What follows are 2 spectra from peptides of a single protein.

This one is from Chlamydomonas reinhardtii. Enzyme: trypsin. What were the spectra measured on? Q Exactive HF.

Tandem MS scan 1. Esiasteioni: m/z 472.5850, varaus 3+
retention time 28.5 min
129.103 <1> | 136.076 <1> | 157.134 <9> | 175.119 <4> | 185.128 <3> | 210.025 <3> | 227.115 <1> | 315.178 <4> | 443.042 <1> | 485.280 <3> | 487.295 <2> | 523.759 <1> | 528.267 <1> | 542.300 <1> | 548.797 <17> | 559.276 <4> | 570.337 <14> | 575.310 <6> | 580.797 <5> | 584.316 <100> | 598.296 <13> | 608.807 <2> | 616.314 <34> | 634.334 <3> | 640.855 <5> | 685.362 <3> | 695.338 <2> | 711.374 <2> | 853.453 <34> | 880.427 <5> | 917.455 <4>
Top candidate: ALASRPADM(ox)AQLR (very strong, 98%)
Peak identities: 157.134 a2, 175.119 y1, 185.128 b2, 315.178 ASR internal, 487.295 y4, 548.797 y10-64^2+, 570.337 y5-64, 580.797 y10^2+, 584.316 y11-64^2+, 616.314 y11^2+, 634.334 y5, 685.362 y6-64, 853.453 y8-64, 917.455 y8

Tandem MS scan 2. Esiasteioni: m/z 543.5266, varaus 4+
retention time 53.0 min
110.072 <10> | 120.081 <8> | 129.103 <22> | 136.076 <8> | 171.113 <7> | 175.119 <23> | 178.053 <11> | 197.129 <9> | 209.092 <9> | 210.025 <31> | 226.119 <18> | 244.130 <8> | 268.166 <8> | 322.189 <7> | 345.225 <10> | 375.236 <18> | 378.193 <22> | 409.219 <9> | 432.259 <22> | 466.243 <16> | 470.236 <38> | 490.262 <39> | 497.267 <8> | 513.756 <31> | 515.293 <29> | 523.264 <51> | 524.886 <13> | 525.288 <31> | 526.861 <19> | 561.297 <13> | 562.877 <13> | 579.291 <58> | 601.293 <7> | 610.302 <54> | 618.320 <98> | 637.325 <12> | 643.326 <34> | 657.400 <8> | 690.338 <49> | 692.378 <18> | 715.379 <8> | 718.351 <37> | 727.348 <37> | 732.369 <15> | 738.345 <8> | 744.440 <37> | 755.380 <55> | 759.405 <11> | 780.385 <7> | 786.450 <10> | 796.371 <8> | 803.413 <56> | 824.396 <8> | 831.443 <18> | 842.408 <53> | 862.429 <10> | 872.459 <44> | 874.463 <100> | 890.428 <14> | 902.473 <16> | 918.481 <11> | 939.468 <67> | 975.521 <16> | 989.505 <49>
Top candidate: DKVAERFDIASPSHQDSLR (very strong, 98%)
Peak identities: 110.072 immonium H, 120.081 immonium F, 175.119 y1, 226.119 b2-18, 244.130 b2, 375.236 y3, 378.193 y6^2+, 470.236 y8^2+, 490.262 y4, 513.756 y9^2+, 601.293 y5-17, 610.302 y16^3+, 618.320 y5, 643.326 y17^3+, 738.345 y6-17, 755.380 y6, 824.396 y7-18, 842.408 y7, 890.428 b16-17^2+, 939.468 y8

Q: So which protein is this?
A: ELMO domain-containing protein (CHLRE_12g557252v5, A0A2K3D5R4).

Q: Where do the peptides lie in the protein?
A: DKVAERFDIASPSHQDSLR (116-134), ALASRPADMAQLR (310-322).

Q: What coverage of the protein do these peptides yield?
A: In residues: 32 of 336, or 10%.